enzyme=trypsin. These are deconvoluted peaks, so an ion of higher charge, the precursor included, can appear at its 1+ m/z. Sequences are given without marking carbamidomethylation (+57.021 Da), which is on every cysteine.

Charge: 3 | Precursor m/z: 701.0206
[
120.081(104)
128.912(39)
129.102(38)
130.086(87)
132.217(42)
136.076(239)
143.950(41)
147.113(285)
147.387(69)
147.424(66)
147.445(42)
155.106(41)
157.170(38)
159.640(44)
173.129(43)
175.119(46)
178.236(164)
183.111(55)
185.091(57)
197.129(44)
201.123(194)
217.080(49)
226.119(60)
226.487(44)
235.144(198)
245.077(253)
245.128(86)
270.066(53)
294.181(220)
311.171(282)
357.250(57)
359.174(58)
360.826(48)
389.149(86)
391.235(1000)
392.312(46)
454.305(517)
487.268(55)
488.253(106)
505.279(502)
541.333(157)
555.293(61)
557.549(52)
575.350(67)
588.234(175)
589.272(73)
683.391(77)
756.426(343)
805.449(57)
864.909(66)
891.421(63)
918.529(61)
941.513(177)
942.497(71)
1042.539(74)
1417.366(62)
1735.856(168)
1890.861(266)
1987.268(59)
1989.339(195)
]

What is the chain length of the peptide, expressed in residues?
Residue count: 19.

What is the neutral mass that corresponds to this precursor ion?
2100.040 Da, obtained as 3 × (m/z − 1.00728).

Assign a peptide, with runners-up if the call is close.
LSLDCLIDETGQSQSPPIK (near certain, 99%)

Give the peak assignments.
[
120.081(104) none
128.912(39) none
129.102(38) y1-H2O
130.086(87) y1-NH3
132.217(42) none
136.076(239) none
143.950(41) none
147.113(285) y1
147.387(69) none
147.424(66) none
147.445(42) none
155.106(41) none
157.170(38) none
159.640(44) none
173.129(43) a2
175.119(46) none
178.236(164) none
183.111(55) b2-H2O
185.091(57) none
197.129(44) none
201.123(194) b2
217.080(49) none
226.119(60) none
226.487(44) none
235.144(198) none
245.077(253) none
245.128(86) none
270.066(53) none
294.181(220) none
311.171(282) none
357.250(57) y3
359.174(58) none
360.826(48) none
389.149(86) LDC internal
391.235(1000) none
392.312(46) none
454.305(517) y4
487.268(55) none
488.253(106) none
505.279(502) none
541.333(157) y5
555.293(61) none
557.549(52) none
575.350(67) none
588.234(175) none
589.272(73) b5
683.391(77) none
756.426(343) y7
805.449(57) none
864.909(66) none
891.421(63) none
918.529(61) none
941.513(177) y9
942.497(71) none
1042.539(74) y10
1417.366(62) none
1735.856(168) none
1890.861(266) none
1987.268(59) none
1989.339(195) none
]

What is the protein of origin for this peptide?
Ubiquitin-like protein 4A (LOC113502275, A0A7E5WFU9, Trichoplusia ni), residues 122 to 140.

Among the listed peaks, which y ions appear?
y1, y3, y4, y5, y7, y9 and y10.

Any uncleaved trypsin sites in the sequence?
No missed sites.